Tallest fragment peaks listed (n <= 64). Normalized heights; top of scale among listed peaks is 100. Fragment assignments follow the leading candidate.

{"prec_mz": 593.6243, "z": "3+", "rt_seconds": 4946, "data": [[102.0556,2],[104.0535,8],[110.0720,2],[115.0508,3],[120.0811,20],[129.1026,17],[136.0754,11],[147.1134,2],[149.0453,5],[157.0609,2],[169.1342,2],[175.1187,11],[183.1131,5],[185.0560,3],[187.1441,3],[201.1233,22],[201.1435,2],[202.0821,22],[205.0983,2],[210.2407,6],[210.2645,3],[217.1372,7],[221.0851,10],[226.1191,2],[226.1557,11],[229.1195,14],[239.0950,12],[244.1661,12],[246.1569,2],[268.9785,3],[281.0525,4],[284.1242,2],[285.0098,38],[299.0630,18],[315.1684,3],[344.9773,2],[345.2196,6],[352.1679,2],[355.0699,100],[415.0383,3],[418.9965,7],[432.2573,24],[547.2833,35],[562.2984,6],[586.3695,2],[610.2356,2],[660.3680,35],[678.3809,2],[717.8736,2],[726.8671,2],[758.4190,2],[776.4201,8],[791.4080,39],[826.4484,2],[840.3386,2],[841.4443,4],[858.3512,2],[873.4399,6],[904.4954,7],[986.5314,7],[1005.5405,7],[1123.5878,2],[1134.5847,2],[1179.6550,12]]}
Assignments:
  175.1187 y1 +R
  246.1569 y2 +A
  432.2573 y4 +SV
  547.2833 y5 +D
  660.3680 y6 +L
  791.4080 y7 +M
  904.4954 y8 +L
  1005.5405 y9 +T
  1134.5847 y10 +E
  202.0821 b2 +SN
  315.1684 b3 +L
  185.0560 b2-NH3
  858.3512 b9-NH3
  102.0556 immonium E
  104.0535 immonium M
Ranking:
#1 SNLGSDAETLMLDSVAR, almost certain, 99%
PTMs: none
Molecular formula: C72H123N21O29S
Intensity explained: 32%
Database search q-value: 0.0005
Protein match: Exported protein (CD630_36690, Q181S4)
Residues: 141-157
Taxon: Clostridioides difficile
Measured neutral mass: 1777.851 Da

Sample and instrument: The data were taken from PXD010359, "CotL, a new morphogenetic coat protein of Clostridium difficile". In terms of species, the sample is from Clostridioides difficile 630. The study characterises CotL, a spore coat protein of Clostridioides difficile needed for assembly of the spore coat and exosporium. Shotgun proteomics of purified spores was used to identify spore proteins. Only one run, from strain 630 spores, is deposited here. Experimental condition: strain: 630; material: spores; extract: total spore proteins, urea 8 M. Proteins were cut into peptides with trypsin. Acquired on Q Exactive HF with HCD.